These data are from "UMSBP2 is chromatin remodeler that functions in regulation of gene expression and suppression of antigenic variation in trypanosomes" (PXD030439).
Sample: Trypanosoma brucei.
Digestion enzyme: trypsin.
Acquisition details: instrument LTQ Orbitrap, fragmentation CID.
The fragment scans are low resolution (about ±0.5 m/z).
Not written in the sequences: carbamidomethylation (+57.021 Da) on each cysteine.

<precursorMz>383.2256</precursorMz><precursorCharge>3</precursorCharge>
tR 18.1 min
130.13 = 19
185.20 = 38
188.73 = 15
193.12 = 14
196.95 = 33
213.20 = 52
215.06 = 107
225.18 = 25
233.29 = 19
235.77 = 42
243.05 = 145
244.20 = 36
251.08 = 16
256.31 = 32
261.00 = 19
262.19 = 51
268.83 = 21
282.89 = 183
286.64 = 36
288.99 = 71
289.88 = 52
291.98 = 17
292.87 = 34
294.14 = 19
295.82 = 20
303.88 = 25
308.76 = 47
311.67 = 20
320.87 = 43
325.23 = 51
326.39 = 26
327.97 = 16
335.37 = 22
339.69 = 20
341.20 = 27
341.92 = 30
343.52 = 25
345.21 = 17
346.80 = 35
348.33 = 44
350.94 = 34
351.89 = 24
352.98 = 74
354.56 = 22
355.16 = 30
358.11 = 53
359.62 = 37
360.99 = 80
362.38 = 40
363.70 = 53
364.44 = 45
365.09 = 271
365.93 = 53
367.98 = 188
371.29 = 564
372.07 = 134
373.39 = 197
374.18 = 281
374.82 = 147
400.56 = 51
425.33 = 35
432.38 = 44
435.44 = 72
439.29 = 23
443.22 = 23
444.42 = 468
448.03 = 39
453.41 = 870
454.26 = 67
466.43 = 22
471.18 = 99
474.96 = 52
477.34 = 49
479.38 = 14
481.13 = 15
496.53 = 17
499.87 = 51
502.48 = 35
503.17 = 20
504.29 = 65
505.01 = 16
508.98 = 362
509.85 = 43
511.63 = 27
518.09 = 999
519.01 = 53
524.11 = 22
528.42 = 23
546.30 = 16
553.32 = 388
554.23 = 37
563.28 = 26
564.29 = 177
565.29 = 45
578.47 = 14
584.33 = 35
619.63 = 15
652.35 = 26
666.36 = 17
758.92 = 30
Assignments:
- y9++, 518.09
- y8++, 453.41
- y8-H2O++, 444.42
- y5++, 282.89
- y5, 564.29
- b2, 243.05
- a2, 215.06
- b4, 471.18
- y4, 477.34
- y5 iso1, 565.29
- b5, 584.33
Possible identities:
  IEEVISTTKK, confident, 99%
Mods: none
Error: +4.7 ppm
Protein match: RuvB-like helicase (Tb04.2L9.390, Q581V4)
Residues: 6-15
Precursor neutral mass: 1146.655 Da
Order not shown by the fragments: E3-V4, T7-K10